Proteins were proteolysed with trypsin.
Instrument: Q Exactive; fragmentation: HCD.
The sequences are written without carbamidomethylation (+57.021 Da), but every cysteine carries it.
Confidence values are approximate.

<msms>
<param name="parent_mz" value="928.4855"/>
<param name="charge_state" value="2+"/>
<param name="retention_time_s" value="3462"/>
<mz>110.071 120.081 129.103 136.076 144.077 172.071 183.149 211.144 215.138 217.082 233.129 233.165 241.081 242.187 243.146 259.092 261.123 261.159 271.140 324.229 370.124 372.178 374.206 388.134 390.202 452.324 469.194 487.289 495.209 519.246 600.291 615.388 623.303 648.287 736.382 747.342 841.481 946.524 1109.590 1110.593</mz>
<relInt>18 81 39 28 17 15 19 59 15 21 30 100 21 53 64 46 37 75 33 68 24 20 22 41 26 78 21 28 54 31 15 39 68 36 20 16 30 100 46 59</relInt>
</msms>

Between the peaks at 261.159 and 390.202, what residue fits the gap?
The distance between the peaks is 129.043, which fits the residue mass of glutamate (E), 129.043.

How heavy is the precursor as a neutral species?
Neutral mass = 2 × (m/z − 1.00728) = 1854.956 Da.

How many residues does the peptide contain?
The peptide has 15 residues.

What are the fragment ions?
y4 at 495.21, y5 at 623.30, y6 at 736.38, y8 at 946.52, y9 at 1109.59, b2 at 261.16, b3 at 390.20, b4 at 519.25, b5 at 648.29, y2-H2O at 217.08, b2-H2O at 243.15, a2 at 233.17, internal PL-CO at 183.15, internal PL at 211.14, internal YP-CO at 233.13, internal EE-H2O at 241.08, internal LK at 242.19, internal EE at 259.09, internal YP at 261.12, internal PLL at 324.23, internal EEE-H2O at 370.12, internal LEE at 372.18, internal YPL at 374.21, internal EEE at 388.13, internal PLLK at 452.32, internal YPLL at 487.29, Imm-F at 120.08, Imm-Y at 136.08, y9 isotope at 1110.59

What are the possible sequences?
{"FLEEEVYPLLKPYES": "90%"}

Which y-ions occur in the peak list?
y4, y5, y6, y8 and y9.